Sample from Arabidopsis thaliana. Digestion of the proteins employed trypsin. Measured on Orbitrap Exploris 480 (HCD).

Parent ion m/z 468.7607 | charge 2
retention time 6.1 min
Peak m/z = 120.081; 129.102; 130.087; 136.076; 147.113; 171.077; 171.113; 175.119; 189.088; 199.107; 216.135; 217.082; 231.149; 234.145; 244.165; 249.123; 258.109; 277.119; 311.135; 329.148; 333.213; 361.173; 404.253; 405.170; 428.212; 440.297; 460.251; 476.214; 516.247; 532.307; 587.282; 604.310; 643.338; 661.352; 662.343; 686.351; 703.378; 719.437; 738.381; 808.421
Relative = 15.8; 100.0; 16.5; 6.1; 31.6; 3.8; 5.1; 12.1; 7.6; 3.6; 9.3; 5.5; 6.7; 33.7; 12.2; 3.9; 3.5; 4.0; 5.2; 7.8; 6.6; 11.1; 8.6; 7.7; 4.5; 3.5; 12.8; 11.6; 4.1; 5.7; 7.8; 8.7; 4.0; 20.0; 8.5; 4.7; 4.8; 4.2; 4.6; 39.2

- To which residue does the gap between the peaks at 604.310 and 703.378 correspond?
  Here the gap is 99.068, a match for valine (V) with its residue mass of 99.068.

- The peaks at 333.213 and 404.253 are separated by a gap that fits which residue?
  Spacing 71.040 -> alanine (A), residue mass 71.037.

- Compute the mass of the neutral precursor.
  935.507 Da. Working: subtract the proton mass 1.00728 from the m/z, then multiply by 2.

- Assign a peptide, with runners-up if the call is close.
  KFEQAVSK, probability 0.99

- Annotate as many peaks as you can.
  {"immonium F": 120.081, "y1-H2O": 129.102, "y1-NH3": 130.087, "y1": 147.113, "int AV": 171.113, "y2-H2O": 216.135, "y2": 234.145, "int FE-CO": 249.123, "int EQ": 258.109, "int FE": 277.119, "int EQA-H2O": 311.135, "int EQA": 329.148, "y3": 333.213, "y4": 404.253, "int EQAV": 428.212, "p-NH3^2": 460.251, "int FEQA": 476.214, "b4-NH3": 516.247, "y5": 532.307, "b5-NH3": 587.282, "b5": 604.310, "y6-H2O": 643.338, "y6": 661.352, "b6-NH3": 686.351, "b6": 703.378, "y7": 808.421}

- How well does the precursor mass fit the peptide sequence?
  The theoretical m/z is 468.7611, which gives an error of -0.8 ppm.

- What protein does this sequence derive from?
  Probable pectin methylesterase CGR2 (CGR2, Q9M2Y6), residues 238 to 245.